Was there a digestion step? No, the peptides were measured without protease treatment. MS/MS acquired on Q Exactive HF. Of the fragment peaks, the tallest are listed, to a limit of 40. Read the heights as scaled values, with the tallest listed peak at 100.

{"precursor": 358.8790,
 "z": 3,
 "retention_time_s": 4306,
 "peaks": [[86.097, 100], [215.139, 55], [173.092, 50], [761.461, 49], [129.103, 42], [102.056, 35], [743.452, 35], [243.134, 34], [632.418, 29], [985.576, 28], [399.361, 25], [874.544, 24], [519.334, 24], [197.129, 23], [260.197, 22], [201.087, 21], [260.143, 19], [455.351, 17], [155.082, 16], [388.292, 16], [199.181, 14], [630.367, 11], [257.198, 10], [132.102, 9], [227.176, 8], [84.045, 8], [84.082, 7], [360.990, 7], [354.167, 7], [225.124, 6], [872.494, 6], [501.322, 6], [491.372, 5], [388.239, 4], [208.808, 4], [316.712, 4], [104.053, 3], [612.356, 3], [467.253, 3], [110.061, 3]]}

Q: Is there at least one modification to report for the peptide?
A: The answer is no.

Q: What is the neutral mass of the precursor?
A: Neutral mass = 3 × (m/z − 1.00728) = 1073.615 Da.

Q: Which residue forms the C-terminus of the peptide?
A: Leucine or isoleucine, i.e. L/I.

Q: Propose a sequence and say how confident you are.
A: AEIEIMKKL, probability 99%

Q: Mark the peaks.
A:
| m/z | ion |
|---|---|
| 86.097 | imm. L/I |
| 215.139 | int EI-CO |
| 173.092 | a2+ |
| 761.461 | y6+ |
| 102.056 | imm. E |
| 743.452 | y6-H2O+ |
| 243.134 | int EI |
| 632.418 | y5+ |
| 985.576 | y8-H2O+ |
| 874.544 | y7+ |
| 519.334 | y4+ |
| 260.197 | y2+ |
| 201.087 | b2+ |
| 260.143 | int MK |
| 388.292 | y3+ |
| 257.198 | int KK |
| 132.102 | y1+ |
| 84.045 | imm. E-H2O |
| 84.082 | imm. K-NH3 |
| 225.124 | int EI-H2O |
| 501.322 | y4-H2O+ |
| 388.239 | int MKK |
| 316.712 | y5++ |
| 104.053 | imm. M |

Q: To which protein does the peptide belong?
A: Insulin-like growth factor 2 mRNA-binding protein 2 (IGF2BP2, Q9Y6M1), residues 337 to 345.

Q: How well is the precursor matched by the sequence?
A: Taking 358.8791 as the calculated m/z, the error equals -0.3 ppm.

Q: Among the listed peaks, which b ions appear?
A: b2.

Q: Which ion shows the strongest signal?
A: Ion: imm. L/I. m/z: 86.097. Corresponds to the immonium ion of leucine or isoleucine.